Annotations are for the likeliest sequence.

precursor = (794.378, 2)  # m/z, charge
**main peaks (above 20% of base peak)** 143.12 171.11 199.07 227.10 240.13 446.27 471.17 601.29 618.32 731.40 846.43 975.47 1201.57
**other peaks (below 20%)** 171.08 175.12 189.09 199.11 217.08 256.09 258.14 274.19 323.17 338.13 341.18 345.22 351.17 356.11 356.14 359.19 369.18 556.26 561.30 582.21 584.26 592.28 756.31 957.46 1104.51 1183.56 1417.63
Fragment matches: 175.12 y1 +R | 274.19 y2 +V | 345.22 y3 +A | 446.27 y4 +T | 561.30 y5 +D | 618.32 y6 +G | 731.40 y7 +I | 846.43 y8 +D | 975.47 y9 +E | 1104.51 y10 +E | 1201.57 y11 +P | 601.29 y11++ | 171.11 b2 +GL | 258.14 b3 +S | 957.46 y9-H2O | 1183.56 y11-H2O | 592.28 y11-H2O++ | 240.13 b3-H2O | 369.18 b4-H2O | 143.12 a2 | 189.09 internal-SE-CO | 199.07 internal-SE-H2O | 199.11 internal-EP-CO | 217.08 internal-SE | 227.10 internal-EP | 338.13 internal-EPE-H2O | 356.14 internal-EPE | 471.17 internal-PEED | 584.26 internal-PEEDI
First choice: GLSEPEEDIGDTAVR, 99%
Modifications: none; Calculated mass: 1586.7424 Da; Share of listed intensity explained: 93%; From protein: Nucleoside diphosphate-linked moiety X motif 6 (NUDT6, P53370); Protein's organism: Homo sapiens

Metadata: Sample: Homo sapiens. Fragmentation technique: HCD.